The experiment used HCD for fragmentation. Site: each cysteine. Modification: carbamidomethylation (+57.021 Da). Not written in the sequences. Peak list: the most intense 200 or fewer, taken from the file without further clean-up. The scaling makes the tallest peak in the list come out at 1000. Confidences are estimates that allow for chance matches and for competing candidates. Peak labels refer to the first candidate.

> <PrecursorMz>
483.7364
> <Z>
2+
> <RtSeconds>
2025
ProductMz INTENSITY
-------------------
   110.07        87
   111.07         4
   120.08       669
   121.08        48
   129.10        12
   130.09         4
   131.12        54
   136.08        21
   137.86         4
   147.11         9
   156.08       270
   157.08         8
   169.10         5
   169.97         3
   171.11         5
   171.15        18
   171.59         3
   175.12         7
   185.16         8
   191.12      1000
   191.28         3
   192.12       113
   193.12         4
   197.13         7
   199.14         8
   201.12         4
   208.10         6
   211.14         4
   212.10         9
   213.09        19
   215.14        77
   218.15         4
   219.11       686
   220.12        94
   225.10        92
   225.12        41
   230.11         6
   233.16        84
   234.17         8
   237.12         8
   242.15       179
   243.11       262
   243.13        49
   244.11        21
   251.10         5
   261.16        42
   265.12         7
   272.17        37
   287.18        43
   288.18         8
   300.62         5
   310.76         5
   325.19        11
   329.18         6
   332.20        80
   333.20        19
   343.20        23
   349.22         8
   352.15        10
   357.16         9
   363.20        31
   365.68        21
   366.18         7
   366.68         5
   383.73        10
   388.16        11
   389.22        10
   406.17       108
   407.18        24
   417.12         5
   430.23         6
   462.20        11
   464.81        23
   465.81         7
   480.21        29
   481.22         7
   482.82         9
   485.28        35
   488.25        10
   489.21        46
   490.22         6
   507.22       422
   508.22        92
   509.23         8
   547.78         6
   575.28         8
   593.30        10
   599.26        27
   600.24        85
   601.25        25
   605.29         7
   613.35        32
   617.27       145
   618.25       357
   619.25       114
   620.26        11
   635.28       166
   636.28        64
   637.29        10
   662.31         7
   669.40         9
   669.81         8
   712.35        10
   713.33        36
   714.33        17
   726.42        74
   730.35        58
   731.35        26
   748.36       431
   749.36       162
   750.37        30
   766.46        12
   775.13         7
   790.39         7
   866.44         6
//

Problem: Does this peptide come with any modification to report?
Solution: Nope.

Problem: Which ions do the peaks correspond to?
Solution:
156.08	y1
243.11	y2
406.17	y3
507.22	y4
635.28	y5
748.36	y6
219.11	b2
332.20	b3
225.10	y2-18
388.16	y3-18
489.21	y4-18
617.27	y5-18
618.25	y5-17
730.35	y6-18
365.68	y6-18^2
191.12	a2
212.10	int. QT-18
230.11	int. QT
233.16	int. FL-28
237.12	int. TY-28
242.15	int. LQ
251.10	int. YS
261.16	int. FL
265.12	int. TY
325.19	int. LQT-18
343.20	int. LQT
352.15	int. TYS
389.22	int. FLQ
480.21	int. QTYS
110.07	immonium H
120.08	immonium F
136.08	immonium Y
111.07	immonium H 13C
121.08	immonium F 13C
157.08	y1 13C
192.12	a2 13C
193.12	a2 13C2
220.12	b2 13C
234.17	int. FL-28 13C
244.11	y2 13C
333.20	b3 13C
407.18	y3 13C
481.22	int. QTYS 13C
508.22	y4 13C
509.23	y4 13C2
619.25	y5-17 13C
620.26	y5-17 13C2
636.28	y5 13C
637.29	y5 13C2
749.36	y6 13C
750.37	y6 13C2

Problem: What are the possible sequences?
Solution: AFLQTYSH
ID confidence: very high, 99%
Alternative assignments: nothing close

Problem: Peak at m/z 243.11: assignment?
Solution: The peak at m/z 243.11 is y2: the last 2 residues (SH), charge 1+.

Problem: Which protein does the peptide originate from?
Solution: Protocadherin gamma-A1 (PCDHGA1, Q9Y5H4), residues 748 to 755; it is shared, with other genes numbering 9.

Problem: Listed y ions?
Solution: y1, y2, y3, y4, y5 and y6.

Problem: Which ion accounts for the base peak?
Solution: m/z: 191.12 | Ion: a2 | Description: the first 2 residues (AF), charge 1+, minus CO